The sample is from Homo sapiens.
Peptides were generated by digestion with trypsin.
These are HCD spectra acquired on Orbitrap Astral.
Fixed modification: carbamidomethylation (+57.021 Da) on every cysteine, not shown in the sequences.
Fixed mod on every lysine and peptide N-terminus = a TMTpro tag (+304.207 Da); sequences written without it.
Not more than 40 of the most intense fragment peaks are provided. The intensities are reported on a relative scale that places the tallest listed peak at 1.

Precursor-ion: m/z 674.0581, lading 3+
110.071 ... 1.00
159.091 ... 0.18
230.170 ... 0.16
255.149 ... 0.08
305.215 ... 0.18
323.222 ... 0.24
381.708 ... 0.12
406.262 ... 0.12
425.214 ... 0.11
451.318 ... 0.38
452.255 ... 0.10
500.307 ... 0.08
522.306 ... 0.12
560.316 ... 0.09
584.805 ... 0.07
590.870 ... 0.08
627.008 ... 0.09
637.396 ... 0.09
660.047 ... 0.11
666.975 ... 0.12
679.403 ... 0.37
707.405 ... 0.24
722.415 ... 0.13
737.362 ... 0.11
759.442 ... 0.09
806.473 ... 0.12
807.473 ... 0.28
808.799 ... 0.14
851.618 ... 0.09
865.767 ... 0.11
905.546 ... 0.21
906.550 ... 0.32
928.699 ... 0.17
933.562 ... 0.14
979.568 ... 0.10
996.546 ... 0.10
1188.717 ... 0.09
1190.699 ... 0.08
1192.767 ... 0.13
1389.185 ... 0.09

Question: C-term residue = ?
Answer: Lysine, i.e. K.

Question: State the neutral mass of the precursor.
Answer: It is 2019.152 Da, since (m/z − 1.00728) × 3 gives that value.

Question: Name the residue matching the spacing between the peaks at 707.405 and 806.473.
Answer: Observed difference: 99.068. Matching residue: valine (V). Residue mass: 99.068.

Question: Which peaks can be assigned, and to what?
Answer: y1 451.32, y3 679.40, b1 406.26, b4 707.41, b5 806.47, b6 905.55, y9-NH3(2+) 722.42, imm(H) 110.07, imm(W) 159.09, whole tag 305.22

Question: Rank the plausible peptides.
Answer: TGPFVVHWLNNK (99%)

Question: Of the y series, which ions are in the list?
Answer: y1 and y3.

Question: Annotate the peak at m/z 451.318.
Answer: The signal at m/z 451.318 corresponds to y1, namely the last residue (K), charge 1+.

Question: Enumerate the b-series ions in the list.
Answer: b1, b4, b5 and b6.